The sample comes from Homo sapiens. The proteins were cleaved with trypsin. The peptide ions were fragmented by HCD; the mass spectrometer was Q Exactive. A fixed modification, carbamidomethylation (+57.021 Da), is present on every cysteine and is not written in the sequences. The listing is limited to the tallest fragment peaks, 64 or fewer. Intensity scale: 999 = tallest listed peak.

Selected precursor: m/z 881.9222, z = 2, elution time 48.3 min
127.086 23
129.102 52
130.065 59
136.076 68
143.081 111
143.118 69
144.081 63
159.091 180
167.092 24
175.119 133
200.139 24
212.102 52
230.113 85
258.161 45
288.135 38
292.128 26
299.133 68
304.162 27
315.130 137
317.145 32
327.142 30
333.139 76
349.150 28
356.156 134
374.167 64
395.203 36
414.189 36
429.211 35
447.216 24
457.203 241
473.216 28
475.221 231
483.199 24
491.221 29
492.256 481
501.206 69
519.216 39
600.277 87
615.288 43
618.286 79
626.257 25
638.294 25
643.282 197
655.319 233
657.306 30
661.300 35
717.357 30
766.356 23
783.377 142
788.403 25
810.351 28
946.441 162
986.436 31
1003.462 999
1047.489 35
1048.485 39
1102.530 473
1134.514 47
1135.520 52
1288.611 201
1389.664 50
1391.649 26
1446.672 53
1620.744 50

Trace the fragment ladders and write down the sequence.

The neutral mass is 1761.830 Da for the 2+ precursor at m/z 881.9222.

y ladder from the C-terminus, baseline water + proton = 19.018:
y1 175.119: +156.101 = R
y3 395.203: +220.084 = tentatively G + Y, order unknown
y4 492.256: +97.053 = P
y5 655.319: +163.063 = Y
y6 783.377: +128.058 = Q
y7 946.441: +163.064 = Y
y8 1003.462: +57.021 = G
y9 1102.530: +99.068 = V
y10 1288.611: +186.081 = W
y11 1389.664: +101.053 = T
y12 1446.672: +57.008 = G
y14 1620.744: +174.072 = a mass that would fit S + S
Subtract the last y ion from the whole peptide (MH+): 142.09 = a mass that would fit A + A

For the b series, read from the N-terminus and start from a proton (1.007):
b 143.081: +142.074 = a mass that would fit A + A
b 230.113: +87.032 = S
b 317.145: +87.032 = S
b 374.167: +57.022 = G

Sequence with mass gaps: [142.074]SSGTWVGYQYP[220.084]R.

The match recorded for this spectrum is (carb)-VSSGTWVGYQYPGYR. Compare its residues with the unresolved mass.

142.074 Da is (carb)-V, whose residues add up to 142.074.
220.084 Da is GY, whose residues add up to 220.085.
Total: 1761.811 Da calculated, 1761.830 Da from the precursor.

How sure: 90%
Annotation: 136.076 (Y immonium), 143.081 (b1), 159.091 (W immonium), 175.119 (y1), 212.102 (b2-H2O), 230.113 (b2), 288.135 (internal TW), 292.128 (internal YQ), 299.133 (b3-H2O), 317.145 (b3), 333.139 (internal SSGT), 349.150 (internal GYQ), 356.156 (b4-H2O), 374.167 (b4), 395.203 (y3), 457.203 (b5-H2O), 492.256 (y4), 638.294 (y5-NH3), 643.282 (b6-H2O), 655.319 (y5), 766.356 (y6-NH3), 783.377 (y6), 946.441 (y7), 986.436 (y8-NH3), 1003.462 (y8), 1102.530 (y9), 1288.611 (y10), 1389.664 (y11), 1446.672 (y12), 1620.744 (y14)